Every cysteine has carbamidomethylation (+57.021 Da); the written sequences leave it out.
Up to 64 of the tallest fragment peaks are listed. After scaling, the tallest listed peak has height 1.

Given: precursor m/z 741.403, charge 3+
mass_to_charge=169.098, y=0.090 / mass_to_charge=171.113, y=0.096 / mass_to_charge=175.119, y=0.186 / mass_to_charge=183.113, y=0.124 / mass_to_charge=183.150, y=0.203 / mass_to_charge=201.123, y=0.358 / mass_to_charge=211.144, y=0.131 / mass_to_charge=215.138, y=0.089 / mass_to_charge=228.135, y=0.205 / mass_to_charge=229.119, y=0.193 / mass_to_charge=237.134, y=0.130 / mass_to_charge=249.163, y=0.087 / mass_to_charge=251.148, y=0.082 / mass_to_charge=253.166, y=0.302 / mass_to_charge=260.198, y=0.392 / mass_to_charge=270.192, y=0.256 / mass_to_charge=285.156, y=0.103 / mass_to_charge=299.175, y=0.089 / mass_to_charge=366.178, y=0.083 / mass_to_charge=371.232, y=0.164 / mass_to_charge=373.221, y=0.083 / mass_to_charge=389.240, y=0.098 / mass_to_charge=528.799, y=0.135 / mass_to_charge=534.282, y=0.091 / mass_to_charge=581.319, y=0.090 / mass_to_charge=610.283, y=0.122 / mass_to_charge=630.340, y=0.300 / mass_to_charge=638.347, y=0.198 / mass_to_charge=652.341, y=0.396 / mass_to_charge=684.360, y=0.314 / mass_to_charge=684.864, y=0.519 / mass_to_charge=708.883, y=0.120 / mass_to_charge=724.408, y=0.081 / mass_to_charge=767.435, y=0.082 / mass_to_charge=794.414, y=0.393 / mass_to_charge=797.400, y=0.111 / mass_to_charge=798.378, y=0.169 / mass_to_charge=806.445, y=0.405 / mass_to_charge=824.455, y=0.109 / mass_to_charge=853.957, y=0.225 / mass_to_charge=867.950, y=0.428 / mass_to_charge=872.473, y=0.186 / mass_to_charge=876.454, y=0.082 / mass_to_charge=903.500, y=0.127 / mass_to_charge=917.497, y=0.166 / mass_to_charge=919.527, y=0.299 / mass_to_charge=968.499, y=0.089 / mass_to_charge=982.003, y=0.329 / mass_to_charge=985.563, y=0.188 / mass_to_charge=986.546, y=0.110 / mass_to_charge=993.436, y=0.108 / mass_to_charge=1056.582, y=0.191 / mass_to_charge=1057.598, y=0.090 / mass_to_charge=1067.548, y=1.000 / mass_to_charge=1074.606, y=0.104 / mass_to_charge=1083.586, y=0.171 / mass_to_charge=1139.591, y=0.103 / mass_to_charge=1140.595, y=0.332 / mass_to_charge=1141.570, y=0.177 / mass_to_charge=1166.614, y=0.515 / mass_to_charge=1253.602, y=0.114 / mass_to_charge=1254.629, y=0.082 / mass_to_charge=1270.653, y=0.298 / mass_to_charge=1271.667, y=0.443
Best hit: LRPGTELGQDVHIGNFVEIK
Reliability: 99%
PTMs: none
Elemental formula: C99H160N28O30
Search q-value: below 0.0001
From protein: Bifunctional protein GlmU (glmU, Q1LS04)
Residues: 328-347
Residues whose order the peaks leave open: L1-R2, P3-L7, Q9-D10, G14-N15, I19-K20
Peak labels: 171.11 (int(LG)), 175.12 (b3-H2O²⁺), 201.12 (int(VE-CO)), 229.12 (int(VE)), 237.13 (int(VH)), 251.15 (int(HI)), 253.17 (b2-NH3), 260.20 (y2), 270.19 (b2), 285.16 (int(IGN)), 371.23 (y3-H2O), 389.24 (y3), 528.80 (y9²⁺), 534.28 (b10²⁺), 652.34 (b12²⁺), 708.88 (b13²⁺), 767.44 (b7), 794.41 (b15²⁺), 806.45 (y7), 824.46 (b8), 867.95 (b16²⁺), 917.50 (b17²⁺), 919.53 (y8), 968.50 (y18-NH3²⁺), 982.00 (b18²⁺), 1056.58 (y9), 1067.55 (b10), 1166.61 (b11)

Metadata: Sample from Cupriavidus metallidurans CH34. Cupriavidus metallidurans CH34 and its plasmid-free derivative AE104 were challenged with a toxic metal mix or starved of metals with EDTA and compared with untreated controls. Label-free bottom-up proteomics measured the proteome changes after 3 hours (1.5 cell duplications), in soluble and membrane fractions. Recorded for this sample: medium: Tris-buffered mineral salt medium with sodium gluconate. Proteins were cut into peptides with trypsin. Instrument = Orbitrap Exploris 480; fragmentation = HCD.